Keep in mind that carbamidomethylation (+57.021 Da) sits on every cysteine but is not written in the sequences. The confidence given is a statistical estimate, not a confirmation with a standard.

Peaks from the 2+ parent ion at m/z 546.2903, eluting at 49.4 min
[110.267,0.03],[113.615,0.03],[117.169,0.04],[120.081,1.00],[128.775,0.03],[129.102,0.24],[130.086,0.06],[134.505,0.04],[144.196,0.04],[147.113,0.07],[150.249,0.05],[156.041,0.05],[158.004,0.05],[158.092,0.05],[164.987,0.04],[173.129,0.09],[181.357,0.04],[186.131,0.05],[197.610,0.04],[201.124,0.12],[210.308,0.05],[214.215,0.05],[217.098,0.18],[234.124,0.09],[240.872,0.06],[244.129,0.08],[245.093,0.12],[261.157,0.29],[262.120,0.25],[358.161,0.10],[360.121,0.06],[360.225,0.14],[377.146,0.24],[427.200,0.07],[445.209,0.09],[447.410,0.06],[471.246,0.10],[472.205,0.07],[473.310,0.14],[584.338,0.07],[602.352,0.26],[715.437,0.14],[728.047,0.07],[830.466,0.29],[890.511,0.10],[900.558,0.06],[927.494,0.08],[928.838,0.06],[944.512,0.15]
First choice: FNDIELVNK 0.99
Modifications: none; Chemical formula: C49H78N12O16; Species: Plasmodium berghei; Neutral mass: 1090.566 Da; Order not shown by the fragments: none
What each peak is: 120.081 imm F, 129.102 y1-18, 130.086 y1-17, 147.113 y1, 234.124 a2, 244.129 y2-17, 245.093 b2-17, 261.157 y2, 262.120 b2, 358.161 int DIE, 360.121 b3-17, 360.225 y3, 377.146 b3, 471.246 int DIEL, 472.205 int NDIE, 473.310 y4, 584.338 y5-18, 602.352 y5, 715.437 y6, 830.466 y7, 944.512 y8

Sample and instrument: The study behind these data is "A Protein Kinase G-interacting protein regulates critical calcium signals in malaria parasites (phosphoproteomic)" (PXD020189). Sample origin: Plasmodium berghei ANKA. The study examines how the cGMP-dependent protein kinase PKG controls calcium signals in malaria parasites through its partner protein ICM1. Phosphoproteomic analysis in Plasmodium berghei gametocytes maps a densely phosphorylated ICM1 region whose phosphorylation depends on PKG activity. Experimental condition: strain: ANKA. Proteins were proteolysed with trypsin. Tandem mass spectra were obtained on Orbitrap Fusion Lumos.